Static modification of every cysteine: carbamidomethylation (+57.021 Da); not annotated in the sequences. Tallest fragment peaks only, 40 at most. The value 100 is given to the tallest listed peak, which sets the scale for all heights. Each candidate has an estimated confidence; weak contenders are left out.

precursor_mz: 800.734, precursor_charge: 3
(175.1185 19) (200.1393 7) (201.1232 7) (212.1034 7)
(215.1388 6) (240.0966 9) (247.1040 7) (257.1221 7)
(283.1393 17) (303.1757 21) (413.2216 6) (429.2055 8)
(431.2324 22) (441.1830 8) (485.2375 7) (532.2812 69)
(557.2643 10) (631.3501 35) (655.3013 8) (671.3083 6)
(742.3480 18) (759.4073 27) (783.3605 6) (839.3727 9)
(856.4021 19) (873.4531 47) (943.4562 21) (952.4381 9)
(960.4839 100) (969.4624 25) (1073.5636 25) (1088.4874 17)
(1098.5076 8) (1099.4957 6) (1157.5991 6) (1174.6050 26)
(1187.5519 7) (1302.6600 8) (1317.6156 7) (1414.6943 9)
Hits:
#1 ATQQQNANIEQTLSNQVTQQR - secure
PTMs: none; Elemental formula: C96H162N34O38; Explained intensity: 86%; Cleavages seen: 17 of 20; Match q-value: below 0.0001; Protein: Enhancer of mRNA-decapping protein 4 (A0A7M7QHE3); Residues: 720-740; Observed mass: 2399.180 Da; Order not fixed by the main ion series: A1-Q4
Fragment assignments: {"y1 +R": 175.1185, "y2 +Q": 303.1757, "y3 +Q": 431.2324, "y4 +T": 532.2812, "y5 +V": 631.3501, "y6 +Q": 759.4073, "y7 +N": 873.4531, "y8 +S": 960.4839, "y9 +L": 1073.5636, "y10 +T": 1174.6050, "y11 +Q": 1302.6600, "b4": 429.2055, "b5 +Q": 557.2643, "b6 +N": 671.3083, "b7 +A": 742.3480, "b8 +N": 856.4021, "b9 +I": 969.4624, "b10 +E": 1098.5076, "y3-H2O": 413.2216, "y8-NH3": 943.4562, "y10-NH3": 1157.5991, "y12-NH3": 1414.6943, "b3-H2O": 283.1393, "b8-NH3": 839.3727, "b9-NH3": 952.4381, "LS internal": 201.1232, "TL internal": 215.1388, "QQ internal": 257.1221}

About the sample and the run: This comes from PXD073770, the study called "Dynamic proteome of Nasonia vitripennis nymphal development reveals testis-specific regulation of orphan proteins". The specimen is from Nasonia vitripennis. Digest: trypsin. Data acquired on Q Exactive HF.